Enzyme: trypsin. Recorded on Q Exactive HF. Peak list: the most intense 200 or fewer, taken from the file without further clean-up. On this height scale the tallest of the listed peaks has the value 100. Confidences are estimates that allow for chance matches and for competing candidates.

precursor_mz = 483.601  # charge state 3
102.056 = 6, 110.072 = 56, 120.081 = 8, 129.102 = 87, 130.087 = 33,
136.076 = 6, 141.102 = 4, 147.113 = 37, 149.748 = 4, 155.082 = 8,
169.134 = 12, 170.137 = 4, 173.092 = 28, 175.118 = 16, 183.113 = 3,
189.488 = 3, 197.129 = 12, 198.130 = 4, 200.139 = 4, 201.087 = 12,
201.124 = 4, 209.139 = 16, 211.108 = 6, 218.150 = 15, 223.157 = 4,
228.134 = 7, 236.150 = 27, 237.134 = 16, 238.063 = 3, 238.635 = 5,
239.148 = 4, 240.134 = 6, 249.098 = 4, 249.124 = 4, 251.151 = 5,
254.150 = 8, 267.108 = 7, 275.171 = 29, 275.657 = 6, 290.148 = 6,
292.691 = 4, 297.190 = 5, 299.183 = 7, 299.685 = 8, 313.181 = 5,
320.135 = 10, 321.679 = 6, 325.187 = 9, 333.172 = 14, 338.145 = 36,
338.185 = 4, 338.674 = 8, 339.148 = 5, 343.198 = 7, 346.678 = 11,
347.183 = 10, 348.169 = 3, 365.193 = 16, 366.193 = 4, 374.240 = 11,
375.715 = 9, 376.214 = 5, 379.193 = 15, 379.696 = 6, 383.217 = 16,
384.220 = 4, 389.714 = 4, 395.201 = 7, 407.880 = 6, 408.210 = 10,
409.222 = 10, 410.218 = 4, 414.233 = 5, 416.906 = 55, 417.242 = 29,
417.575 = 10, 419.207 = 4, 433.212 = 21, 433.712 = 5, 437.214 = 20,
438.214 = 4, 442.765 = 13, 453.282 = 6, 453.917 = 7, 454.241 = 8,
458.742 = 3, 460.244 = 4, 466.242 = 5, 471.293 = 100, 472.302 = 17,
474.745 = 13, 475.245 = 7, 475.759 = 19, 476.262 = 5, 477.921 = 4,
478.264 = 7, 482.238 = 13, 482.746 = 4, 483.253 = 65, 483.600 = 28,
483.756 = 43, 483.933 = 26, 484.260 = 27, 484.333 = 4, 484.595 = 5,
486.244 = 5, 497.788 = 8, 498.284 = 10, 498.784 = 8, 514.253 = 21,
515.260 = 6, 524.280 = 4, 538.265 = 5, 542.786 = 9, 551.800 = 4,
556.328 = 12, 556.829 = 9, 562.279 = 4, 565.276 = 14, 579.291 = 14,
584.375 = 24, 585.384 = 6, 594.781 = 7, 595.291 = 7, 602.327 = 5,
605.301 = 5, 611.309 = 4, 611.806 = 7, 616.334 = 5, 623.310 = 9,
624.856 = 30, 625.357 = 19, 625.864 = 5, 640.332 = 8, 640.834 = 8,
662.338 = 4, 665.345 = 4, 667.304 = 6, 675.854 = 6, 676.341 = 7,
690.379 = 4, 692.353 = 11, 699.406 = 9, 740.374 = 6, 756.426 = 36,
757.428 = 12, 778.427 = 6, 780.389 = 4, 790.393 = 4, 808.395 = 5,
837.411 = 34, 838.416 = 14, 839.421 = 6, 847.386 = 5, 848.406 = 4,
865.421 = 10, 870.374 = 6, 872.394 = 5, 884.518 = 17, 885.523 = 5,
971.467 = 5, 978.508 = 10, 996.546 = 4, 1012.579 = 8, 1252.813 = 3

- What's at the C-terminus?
  Lysine, K.

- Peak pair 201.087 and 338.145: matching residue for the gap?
  The interval measures 137.058 and matches histidine (H), residue mass 137.059.

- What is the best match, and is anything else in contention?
  1) EAHVQKGDIPVGAK 0.99

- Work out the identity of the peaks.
  147.113: y1 | 218.150: y2 | 275.171: y3 | 374.240: y4 | 471.293: y5 | 236.150: y5++ | 584.375: y6 | 292.691: y6++ | 699.406: y7 | 756.426: y8 | 884.518: y9 | 442.765: y9++ | 1012.579: y10 | 556.328: y11++ | 624.856: y12++ | 416.906: y12+++ | 201.087: b2 | 338.145: b3 | 437.214: b4 | 565.276: b5 | 865.421: b8 | 433.212: b8++ | 978.508: b9 | 129.102: y1-H2O | 130.087: y1-NH3 | 200.139: y2-H2O | 201.124: y2-NH3 | 497.788: y10-H2O++ | 498.284: y10-NH3++ | 320.135: b3-H2O | 419.207: b4-H2O | 676.341: b6-NH3 | 338.185: b6-H2O++ | 338.674: b6-NH3++ | 102.056: a1 | 173.092: a2 | 409.222: a4 | 477.921: parent-NH3+++ | 483.600: parent+++ | 169.134: int PV-CO | 197.129: int PV | 209.139: int HV-CO | 228.134: int VQ | 237.134: int HV | 254.150: int PVG | 325.187: int PVGA | 365.193: int HVQ | 414.233: int KGDI | 110.072: imm(H) | 170.137: int PV-CO 13C | 198.130: int PV 13C | 339.148: b3 13C | 366.193: int HVQ 13C | 417.242: y12+++ 13C | 417.575: y12+++ 13C2 | 433.712: b8++ 13C | 438.214: b4 13C | 483.933: parent+++ 13C | 498.784: y10-NH3++ 13C | 556.829: y11++ 13C | 585.384: y6 13C | 625.357: y12++ 13C | 625.864: y12++ 13C2 | 757.428: y8 13C | 885.523: y9 13C